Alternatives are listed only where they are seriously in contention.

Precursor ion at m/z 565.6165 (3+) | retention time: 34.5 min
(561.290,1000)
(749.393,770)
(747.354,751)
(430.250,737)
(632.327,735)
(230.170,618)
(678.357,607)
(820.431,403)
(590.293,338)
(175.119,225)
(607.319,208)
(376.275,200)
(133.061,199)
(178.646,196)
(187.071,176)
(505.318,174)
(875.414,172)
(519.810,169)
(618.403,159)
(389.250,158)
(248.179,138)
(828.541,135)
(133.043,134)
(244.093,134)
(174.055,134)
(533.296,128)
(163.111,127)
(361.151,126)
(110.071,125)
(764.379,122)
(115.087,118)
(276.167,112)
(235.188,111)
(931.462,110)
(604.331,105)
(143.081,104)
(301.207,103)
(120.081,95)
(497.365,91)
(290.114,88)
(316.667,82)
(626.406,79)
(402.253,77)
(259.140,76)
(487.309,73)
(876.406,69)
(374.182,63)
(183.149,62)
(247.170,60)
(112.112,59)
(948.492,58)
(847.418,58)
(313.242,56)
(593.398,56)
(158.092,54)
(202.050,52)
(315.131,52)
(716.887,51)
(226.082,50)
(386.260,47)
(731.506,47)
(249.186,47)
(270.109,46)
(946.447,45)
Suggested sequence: [TMT6plex]-AEMADQAAAW[Dioxidation]LTR
Estimated probability: 0.90
Mods: a TMT 6/10/11-plex tag on the N-terminus and dioxidation on W10 | Theoretical neutral mass: 1693.8297 Da | Matched intensity: 72% | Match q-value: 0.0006 | Protein's organism: Homo sapiens | Measured neutral mass: 1693.828 Da
Marked peaks:
115.087	internal AA-CO
143.081	internal AA
158.092	y1-NH3
175.119	y1
187.071	internal AD
230.170	cleaved tag
244.093	internal DQ
259.140	y2-NH3
276.167	y2
290.114	internal AW[Dioxidation]
301.207	b1
315.131	internal ADQ
361.151	internal AAW[Dioxidation]
389.250	y3
402.253	a2
430.250	b2
533.296	a3
561.290	b3
590.293	y4-NH3
604.331	a4
607.319	y4
632.327	b4
678.357	y5
747.354	b5
749.393	y6
820.431	y7
847.418	a6
875.414	b6
931.462	y8-NH3
946.447	b7
948.492	y8

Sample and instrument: Taxon: Homo sapiens. Sample details: material: vitreous humor. Digest: trypsin. Peptides were fragmented with HCD and the spectra were recorded on Orbitrap Exploris 480.